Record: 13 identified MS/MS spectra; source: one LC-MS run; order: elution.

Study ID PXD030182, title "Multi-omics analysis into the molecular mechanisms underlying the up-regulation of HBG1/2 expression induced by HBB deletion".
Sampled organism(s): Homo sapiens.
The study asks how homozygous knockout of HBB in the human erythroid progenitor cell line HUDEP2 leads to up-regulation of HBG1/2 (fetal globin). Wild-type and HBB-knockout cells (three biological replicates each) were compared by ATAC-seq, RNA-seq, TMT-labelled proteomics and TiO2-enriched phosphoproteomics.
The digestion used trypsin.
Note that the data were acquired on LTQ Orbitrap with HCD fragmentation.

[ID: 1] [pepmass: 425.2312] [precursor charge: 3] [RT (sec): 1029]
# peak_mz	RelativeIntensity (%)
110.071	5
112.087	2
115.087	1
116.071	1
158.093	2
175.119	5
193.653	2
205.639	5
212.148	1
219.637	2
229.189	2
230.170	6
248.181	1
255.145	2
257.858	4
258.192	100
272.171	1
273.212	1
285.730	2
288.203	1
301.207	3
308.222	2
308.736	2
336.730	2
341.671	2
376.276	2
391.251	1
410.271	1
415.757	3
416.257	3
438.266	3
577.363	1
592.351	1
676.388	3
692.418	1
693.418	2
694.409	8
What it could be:
  (+229.16)-AHEDSEK(+229.16) | 90%
Source protein: Rab GTPase-binding effector protein 2 (RABEP2, Q9H5N1); Neutral mass: 1272.672 Da
Ion assignments: whole tag 230.170, imm(H) 110.071, b2 438.266, b1 301.207, y1 376.276, b4 2+ 341.671, b2 2+ 219.637, a1 273.212, a2 410.271, y3 592.351

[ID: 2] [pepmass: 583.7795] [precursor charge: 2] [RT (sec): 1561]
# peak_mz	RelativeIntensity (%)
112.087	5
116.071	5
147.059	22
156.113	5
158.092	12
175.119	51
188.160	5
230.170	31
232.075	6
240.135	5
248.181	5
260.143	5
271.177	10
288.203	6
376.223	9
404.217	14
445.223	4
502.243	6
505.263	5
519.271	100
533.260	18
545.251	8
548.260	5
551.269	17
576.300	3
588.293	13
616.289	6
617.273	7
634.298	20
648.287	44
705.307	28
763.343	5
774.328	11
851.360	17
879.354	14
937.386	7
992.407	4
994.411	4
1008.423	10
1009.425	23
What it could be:
  [+229.1629]-C[+71.0371]EDGC[+71.0371]IR | 90%
Source protein: Glutaryl-CoA dehydrogenase, mitochondrial (GCDH, Q92947); Neutral mass: 1165.544 Da
Ion assignments: y4 519.271, y1 175.119, b3 648.287, whole tag 230.170, b4 705.307, y5 634.298, b2 533.260, a5 851.360, b5 879.354, b1 404.217, y1-NH3 158.092, y2-NH3 271.177, a1 376.223, y5-NH3 617.273, GC[+71.0371] internal 232.075, y5-H2O 616.289, y2 288.203, y4-NH3 502.243, imm(R-NH3) 112.087, a2 505.263, y6 763.343, y3-NH3 445.223

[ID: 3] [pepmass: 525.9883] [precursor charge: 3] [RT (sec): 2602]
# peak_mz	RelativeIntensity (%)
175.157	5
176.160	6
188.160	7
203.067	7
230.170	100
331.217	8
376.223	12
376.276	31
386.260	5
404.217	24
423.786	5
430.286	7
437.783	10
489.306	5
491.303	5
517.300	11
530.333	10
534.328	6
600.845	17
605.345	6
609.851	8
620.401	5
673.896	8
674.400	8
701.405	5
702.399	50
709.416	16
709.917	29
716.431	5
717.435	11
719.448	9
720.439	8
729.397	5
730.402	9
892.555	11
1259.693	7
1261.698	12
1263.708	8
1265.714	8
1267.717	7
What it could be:
  [+229.1629]-C[+71.0371]IK[+229.1629]PNDK[+229.1629] | 90%
Neutral mass: 1574.943 Da
Ion assignments: whole tag 230.170, y4 702.399, y1 376.276, b1 404.217, b6 2+ 600.845, a1 376.223, b2 517.300, b3 2+ 437.783, y5 2+ 530.333, b5-H2O 2+ 534.328, y3 605.345, y2 491.303, a2 489.306

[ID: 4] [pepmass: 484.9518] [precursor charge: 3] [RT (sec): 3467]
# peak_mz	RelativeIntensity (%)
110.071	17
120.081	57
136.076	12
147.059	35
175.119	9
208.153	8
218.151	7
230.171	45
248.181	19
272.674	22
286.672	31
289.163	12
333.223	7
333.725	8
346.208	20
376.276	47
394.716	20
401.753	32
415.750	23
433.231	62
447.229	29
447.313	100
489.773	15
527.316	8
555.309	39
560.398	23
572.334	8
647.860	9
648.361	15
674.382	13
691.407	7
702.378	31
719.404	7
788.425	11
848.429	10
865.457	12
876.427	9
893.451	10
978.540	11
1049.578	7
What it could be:
  [+229.1629]-RGEFC[+71.0371]IAK[+229.1629] | 90%
Source protein: Staphylococcal nuclease domain-containing protein 1 (SND1, Q7KZF4); Neutral mass: 1451.834 Da
Ion assignments: y2 447.313, imm(F) 120.081, y1 376.276, whole tag 230.171, b3-NH3 555.309, b4-NH3 702.378, b3 2+ 286.672, b5 2+ 447.229, y3 560.398, a5 865.457, b5 893.451, b5-NH3 876.427, b3 572.334, b4 719.404, a4 691.407

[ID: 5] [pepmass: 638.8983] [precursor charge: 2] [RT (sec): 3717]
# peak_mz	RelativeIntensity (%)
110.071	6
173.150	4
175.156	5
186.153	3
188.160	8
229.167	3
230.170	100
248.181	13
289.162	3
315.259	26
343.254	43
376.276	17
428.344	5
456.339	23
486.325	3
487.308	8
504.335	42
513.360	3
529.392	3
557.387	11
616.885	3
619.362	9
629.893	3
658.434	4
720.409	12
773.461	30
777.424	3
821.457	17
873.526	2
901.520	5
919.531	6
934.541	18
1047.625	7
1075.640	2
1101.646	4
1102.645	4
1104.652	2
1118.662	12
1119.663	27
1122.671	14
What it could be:
  (+229.16)-LLTTDQK(+229.16) | 99%
Source protein: DNA damage-binding protein 2 (DDB2, Q92466); Neutral mass: 1275.782 Da
Ion assignments: whole tag 230.170, b1 343.254, y2 504.335, b5 773.461, a1 315.259, b2 456.339, y6 934.541, y5 821.457, y1 376.276, y4 720.409, b3 557.387, y3 619.362, y2-NH3 487.308, a2 428.344, b6 901.520, b4 658.434, y2-H2O 486.325, parent-H2O 2+ 629.893, a3 529.392, a6 873.526

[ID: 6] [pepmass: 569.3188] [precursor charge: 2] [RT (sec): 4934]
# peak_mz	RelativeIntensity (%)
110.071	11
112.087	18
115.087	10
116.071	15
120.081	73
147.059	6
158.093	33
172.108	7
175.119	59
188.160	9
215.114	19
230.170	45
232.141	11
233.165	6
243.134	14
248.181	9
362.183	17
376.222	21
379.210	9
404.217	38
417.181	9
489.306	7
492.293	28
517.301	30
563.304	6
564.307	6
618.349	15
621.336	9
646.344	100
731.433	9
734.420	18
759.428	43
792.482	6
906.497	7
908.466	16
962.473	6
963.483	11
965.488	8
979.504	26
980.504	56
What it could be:
  [+229.1629]-C[+71.0371]LELFGR | 90%
Source protein: Phosphatidylinositol-3,5-bisphosphate 3-phosphatase MTMR14 (MTMR14, Q8NCE2); Neutral mass: 1136.623 Da
Ion assignments: b3 646.344, imm(F) 120.081, y1 175.119, whole tag 230.170, b4 759.428, b1 404.217, y1-NH3 158.093, b2 517.301, y4 492.293, a1 376.222, y2-NH3 215.114, imm(R-NH3) 112.087, y6 734.420, y3-NH3 362.183, a3 618.349, LE internal 243.134, y2 232.141, y3 379.210, a4 731.433, y5 621.336, b5 906.497, a2 489.306

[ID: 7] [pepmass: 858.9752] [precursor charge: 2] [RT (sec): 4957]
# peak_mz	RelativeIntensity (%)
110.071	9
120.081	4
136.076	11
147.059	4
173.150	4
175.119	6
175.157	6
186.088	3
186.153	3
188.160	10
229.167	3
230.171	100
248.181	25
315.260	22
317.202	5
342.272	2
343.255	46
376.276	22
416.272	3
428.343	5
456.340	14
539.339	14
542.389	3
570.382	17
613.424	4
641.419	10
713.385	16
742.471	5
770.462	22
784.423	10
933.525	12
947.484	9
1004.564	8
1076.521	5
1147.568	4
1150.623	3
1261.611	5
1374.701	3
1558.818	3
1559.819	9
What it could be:
  [+229.1629]-LINAEYAC[+71.0371]YK[+229.1629] | 90%
Source protein: Rap1 GTPase-activating protein 1 (RAP1GAP, P47736); Neutral mass: 1715.936 Da
Ion assignments: whole tag 230.171, b1 343.255, y1 376.276, b5 770.462, a1 315.260, b3 570.382, y3 713.385, y2 539.339, b2 456.340, b6 933.525, imm(Y) 136.076, b4 641.419, y4 784.423, y5 947.484, b7 1004.564, a5 742.471, y8 1261.611, a2 428.343, y6 1076.521, y7 1147.568, a4 613.424, a3 542.389, y9 1374.701, NA internal 186.088

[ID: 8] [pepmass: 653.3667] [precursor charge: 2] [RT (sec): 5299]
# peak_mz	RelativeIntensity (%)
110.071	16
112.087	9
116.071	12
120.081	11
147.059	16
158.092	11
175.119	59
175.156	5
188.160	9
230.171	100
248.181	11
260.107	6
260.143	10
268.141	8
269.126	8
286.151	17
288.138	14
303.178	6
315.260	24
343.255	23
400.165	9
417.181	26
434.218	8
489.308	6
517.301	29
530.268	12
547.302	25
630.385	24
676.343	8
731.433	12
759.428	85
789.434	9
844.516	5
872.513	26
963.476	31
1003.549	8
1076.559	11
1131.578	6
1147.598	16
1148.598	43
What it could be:
  [+229.1629]-IC[+71.0371]LEIMQR | 90%
Source protein: Vigilin (HDLBP, Q00341); Neutral mass: 1304.719 Da
Ion assignments: whole tag 230.171, b4 759.428, y1 175.119, y7 963.476, b2 517.301, C[+71.0371]LE internal 417.181, b5 872.513, y4 547.302, b3 630.385, a1 315.260, b1 343.255, y2-NH3 286.151, C[+71.0371]L internal 288.138, a4 731.433, C[+71.0371]LEI internal 530.268, y1-NH3 158.092, C[+71.0371]L-CO internal 260.143, y6 789.434, imm(R-NH3) 112.087, b6 1003.549, y5 676.343, y3 434.218, MQ internal 260.107, y2 303.178, a2 489.308, a5 844.516

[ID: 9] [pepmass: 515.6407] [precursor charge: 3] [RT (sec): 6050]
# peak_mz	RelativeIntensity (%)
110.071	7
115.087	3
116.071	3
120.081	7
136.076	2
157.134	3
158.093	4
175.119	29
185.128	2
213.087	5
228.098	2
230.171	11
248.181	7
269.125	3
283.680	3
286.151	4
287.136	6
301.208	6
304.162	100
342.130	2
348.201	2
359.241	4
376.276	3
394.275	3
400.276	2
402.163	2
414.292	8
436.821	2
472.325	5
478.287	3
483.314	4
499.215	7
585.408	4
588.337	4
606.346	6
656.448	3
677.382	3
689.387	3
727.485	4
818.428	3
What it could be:
  [+229.1629]-ALC[+71.0371]TEAALIALR | 90%
Source protein: ATPase family AAA domain-containing protein 2B (ATAD2B, Q9ULI0); Neutral mass: 1543.900 Da
Ion assignments: y1 175.119, whole tag 230.171, b2 414.292, b1 301.208, y4 472.325, b3 588.337, y1-NH3 158.093, y3 359.241, y7 727.485, y5 585.408, b5 818.428, y6 656.448, b4 689.387

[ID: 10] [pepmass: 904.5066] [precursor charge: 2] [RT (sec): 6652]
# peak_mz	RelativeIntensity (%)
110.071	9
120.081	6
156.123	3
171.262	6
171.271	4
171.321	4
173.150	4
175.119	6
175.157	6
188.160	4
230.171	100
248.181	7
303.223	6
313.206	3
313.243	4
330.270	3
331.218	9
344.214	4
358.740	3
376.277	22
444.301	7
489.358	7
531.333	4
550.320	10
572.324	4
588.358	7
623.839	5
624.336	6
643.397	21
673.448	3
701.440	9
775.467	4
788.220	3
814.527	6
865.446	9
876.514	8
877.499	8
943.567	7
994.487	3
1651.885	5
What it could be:
  [+229.1629]-TLSGLLEWEC[+71.0371]K[+229.1629] | 90%
Source protein: Heterogeneous nuclear ribonucleoprotein L-like (HNRNPLL, Q8WVV9); Neutral mass: 1806.999 Da
Ion assignments: whole tag 230.171, y1 376.277, y2 550.320, b1 331.218, y4 865.446, b5 701.440, b7 943.567, b4 588.358, b2 444.301, a1 303.223, b6 814.527, b3 531.333, a5 673.448, y5 994.487

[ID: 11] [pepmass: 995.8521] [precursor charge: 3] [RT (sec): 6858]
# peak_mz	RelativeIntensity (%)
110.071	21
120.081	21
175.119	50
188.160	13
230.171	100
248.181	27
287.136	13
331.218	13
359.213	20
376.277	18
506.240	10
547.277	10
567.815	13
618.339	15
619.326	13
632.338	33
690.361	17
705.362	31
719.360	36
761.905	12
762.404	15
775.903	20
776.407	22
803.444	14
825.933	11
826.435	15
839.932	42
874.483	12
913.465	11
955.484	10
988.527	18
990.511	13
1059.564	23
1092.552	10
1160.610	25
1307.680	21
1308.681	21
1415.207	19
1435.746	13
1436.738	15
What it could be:
  [+229.1629]-EGMTK[+229.1629]EEC[+71.0371]LQFTANALALAMER | 90%
Source protein: Proteasome subunit beta type-6 (PSMB6, P28072); Neutral mass: 2984.534 Da
Ion assignments: whole tag 230.171, y1 175.119, b10 2+ 839.932, b8 2+ 719.360, b7 2+ 632.338, y11 1160.610, y10 1059.564, b9 2+ isotope 776.407, imm(F) 120.081, y12 isotope 1308.681, y12 1307.680, b1 359.213, b9 2+ 775.903, y9 988.527, y6 690.361, y13 isotope 1436.738, y7 803.444, y2-NH3 287.136, y13 1435.746, b13-H2O 2+ 990.511, y5 619.326, b6 2+ 567.815, a1 331.218, y8 874.483, b11 2+ 913.465, b12-NH3 2+ 955.484, b3 547.277, y4 506.240

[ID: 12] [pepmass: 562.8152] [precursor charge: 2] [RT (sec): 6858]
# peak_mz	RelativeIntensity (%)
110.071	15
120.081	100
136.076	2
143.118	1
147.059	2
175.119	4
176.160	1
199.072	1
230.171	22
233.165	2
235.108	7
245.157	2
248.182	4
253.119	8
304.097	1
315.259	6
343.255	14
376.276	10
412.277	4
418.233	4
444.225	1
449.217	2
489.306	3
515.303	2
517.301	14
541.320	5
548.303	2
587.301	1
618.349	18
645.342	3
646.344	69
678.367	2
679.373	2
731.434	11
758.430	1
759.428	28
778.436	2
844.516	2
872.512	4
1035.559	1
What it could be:
  [+229.1629]-IC[+71.0371]ELLFS | 90%
Source protein: Phosphomannomutase 2 (PMM2, O15305); Neutral mass: 1123.616 Da
Ion assignments: imm(F) 120.081, b3 646.344, b4 759.428, whole tag 230.171, a3 618.349, b1 343.255, b2 517.301, a4 731.434, y2 253.119, y2-H2O 235.108, a1 315.259, b5 872.512, a2 489.306, a5 844.516, C[+71.0371]E internal 304.097

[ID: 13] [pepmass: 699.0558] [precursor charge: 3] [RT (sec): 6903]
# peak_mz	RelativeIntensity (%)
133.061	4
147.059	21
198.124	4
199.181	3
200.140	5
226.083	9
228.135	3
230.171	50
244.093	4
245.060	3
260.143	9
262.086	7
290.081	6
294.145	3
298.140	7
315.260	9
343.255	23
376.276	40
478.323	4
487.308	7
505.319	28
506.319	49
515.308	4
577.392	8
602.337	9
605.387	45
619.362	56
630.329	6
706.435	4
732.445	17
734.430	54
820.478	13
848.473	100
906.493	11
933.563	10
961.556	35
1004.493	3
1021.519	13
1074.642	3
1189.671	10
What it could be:
  [+229.1629]-IYVENLIDC[+71.0371]LNEK[+229.1629] | 90%
Source protein: Intron Large complex component GCFC2 (GCFC2, P16383); Neutral mass: 2094.146 Da
Ion assignments: b5 848.473, y3 619.362, b4 734.430, whole tag 230.171, b2 506.319, b3 605.387, y1 376.276, b6 961.556, y2 505.319, b1 343.255, y4 732.445, y6 1021.519, a5 820.478, y5 906.493, a6 933.563, b8 1189.671, y3-NH3 602.337, EN-H2O internal 226.083, a1 315.260, a3 577.392, DC[+71.0371]-CO internal 262.086, y2-H2O 487.308, DC[+71.0371] internal 290.081, NL-CO internal 200.140, a4 706.435, a2 478.323, EN internal 244.093, NL internal 228.135, y6-NH3 1004.493, b7 1074.642